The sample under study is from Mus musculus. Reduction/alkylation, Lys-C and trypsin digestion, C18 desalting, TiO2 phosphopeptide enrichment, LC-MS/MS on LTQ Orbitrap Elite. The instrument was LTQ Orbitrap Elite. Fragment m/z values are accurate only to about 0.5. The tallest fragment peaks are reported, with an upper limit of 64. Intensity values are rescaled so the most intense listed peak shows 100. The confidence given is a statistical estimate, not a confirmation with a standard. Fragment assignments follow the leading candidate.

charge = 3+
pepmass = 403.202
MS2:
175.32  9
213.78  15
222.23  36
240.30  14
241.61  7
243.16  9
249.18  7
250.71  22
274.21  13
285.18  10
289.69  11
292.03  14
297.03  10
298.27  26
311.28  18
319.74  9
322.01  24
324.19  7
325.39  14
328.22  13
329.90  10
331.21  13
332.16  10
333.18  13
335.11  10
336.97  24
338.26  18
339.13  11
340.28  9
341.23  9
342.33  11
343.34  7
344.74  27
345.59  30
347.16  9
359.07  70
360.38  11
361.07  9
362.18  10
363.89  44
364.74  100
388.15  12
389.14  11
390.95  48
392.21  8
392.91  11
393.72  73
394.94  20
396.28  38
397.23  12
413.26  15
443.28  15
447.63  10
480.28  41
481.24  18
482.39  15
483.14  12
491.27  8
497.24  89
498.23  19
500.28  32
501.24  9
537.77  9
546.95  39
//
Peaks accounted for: b(4)++ at 249.18, y(4)-H3PO4 at 443.28, b(4) at 497.24, b(4) M+1 at 498.23
Putative peptide: QRPDLGS[+79.9663]ARK, 99%
PTMs: phosphorylation on S7; Chemical formula: C46H83N18O18P; Calculated mass: 1206.5870 Da; Intensity explained: 10%; Cleavages seen: 1 of 9; Protein match: DNA replication licensing factor MCM4 (Mcm4, P49717); Observed mass: 1206.584 Da; Order taken from the database: Q1-D4, L5-K10